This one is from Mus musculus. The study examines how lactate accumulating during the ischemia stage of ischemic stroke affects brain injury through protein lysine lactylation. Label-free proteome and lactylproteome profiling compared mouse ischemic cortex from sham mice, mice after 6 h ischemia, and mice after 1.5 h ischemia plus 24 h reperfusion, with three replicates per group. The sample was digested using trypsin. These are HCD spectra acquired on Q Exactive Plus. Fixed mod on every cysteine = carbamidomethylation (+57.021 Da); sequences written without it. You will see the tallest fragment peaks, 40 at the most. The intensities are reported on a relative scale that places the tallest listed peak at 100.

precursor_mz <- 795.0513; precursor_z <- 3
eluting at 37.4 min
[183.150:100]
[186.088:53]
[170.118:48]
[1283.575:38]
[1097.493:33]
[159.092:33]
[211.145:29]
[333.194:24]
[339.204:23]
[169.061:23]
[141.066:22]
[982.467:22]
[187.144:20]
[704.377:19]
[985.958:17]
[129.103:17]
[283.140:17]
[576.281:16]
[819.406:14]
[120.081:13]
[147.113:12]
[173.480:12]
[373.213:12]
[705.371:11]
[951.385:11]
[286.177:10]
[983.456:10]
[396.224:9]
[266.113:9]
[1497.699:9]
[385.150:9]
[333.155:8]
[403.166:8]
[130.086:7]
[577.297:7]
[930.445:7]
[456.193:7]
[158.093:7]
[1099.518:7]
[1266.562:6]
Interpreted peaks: 147.113 y(1); 333.194 y(2); 576.281 y(4); 704.377 y(5); 819.406 y(6); 982.467 y(7); 1097.493 y(8); 1283.575 y(9); 1497.699 y(10); 930.445 y(14) 2+; 1099.518 y(17) 2+; 186.088 b(2); 283.140 b(3); 396.224 b(4); 129.103 y(1)-H2O; 130.086 y(1)-NH3; 1266.562 y(9)-NH3; 985.958 y(15)-NH3 2+; 169.061 b(2)-NH3; 266.113 b(3)-NH3; 158.093 a(2); 183.150 int PI-CO; 211.145 int PI; 286.177 int AK[+86.0368]; 333.155 int QGF; 339.204 int PIQ; 120.081 imm(F); 159.092 imm(W)
Call: ANPIQGFSAK[+86.0368]WDYDKNEWK (prob. 0.90)
Modified residues: hydroxyisobutyrylation on K10
Error: +1.7 ppm
Share of listed intensity explained: 77%
Bond coverage: 13 of 18
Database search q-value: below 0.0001
Order not shown by the fragments: A1-N2, G6-A9, N16-E17